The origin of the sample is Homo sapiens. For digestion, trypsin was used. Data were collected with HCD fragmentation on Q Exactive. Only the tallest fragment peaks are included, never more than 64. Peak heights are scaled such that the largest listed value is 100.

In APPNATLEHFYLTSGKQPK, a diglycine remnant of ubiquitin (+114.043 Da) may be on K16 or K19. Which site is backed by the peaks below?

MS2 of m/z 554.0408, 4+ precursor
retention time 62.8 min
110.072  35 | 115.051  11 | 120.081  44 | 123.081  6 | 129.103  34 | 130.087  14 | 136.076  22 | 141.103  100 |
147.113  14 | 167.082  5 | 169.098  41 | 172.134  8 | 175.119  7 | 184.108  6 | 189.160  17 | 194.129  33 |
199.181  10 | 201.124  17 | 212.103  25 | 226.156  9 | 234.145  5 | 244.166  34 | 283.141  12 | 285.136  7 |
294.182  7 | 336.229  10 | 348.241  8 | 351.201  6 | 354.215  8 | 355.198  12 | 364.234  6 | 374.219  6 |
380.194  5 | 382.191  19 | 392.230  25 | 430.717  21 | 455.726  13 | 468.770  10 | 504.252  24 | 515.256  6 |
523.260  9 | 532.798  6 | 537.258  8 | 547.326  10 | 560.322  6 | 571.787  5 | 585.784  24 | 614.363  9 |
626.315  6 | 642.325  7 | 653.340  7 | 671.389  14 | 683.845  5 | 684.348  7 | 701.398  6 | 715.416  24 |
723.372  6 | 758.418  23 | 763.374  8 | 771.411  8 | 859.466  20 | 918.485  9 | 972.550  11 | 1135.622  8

The modification is assigned to K16: APPNATLEHFYLTSGK(gg)QPK. What is seen for y1 at 147.113 and y2 at 244.166 fits K16 and does not fit K19.

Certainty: very strong, 99%
Labelled peaks:
Imm-H	110.072
Imm-F	120.081
y1-H2O	129.103
y1-NH3	130.087
Imm-Y	136.076
a2	141.103
y1	147.113
b2	169.098
internal PN-CO	184.108
internal PN	212.103
y2-H2O	226.156
y2	244.166
internal PNA	283.141
internal HF	285.136
y3-H2O	354.215
y3-NH3	355.198
b4	380.194
internal SGK(gg)Q	515.256
y4	614.363
internal PNATLE	626.315
y5	671.389
y6	758.418
b14-NH3^2	763.374
y7	859.466
y8	972.550
y9	1135.622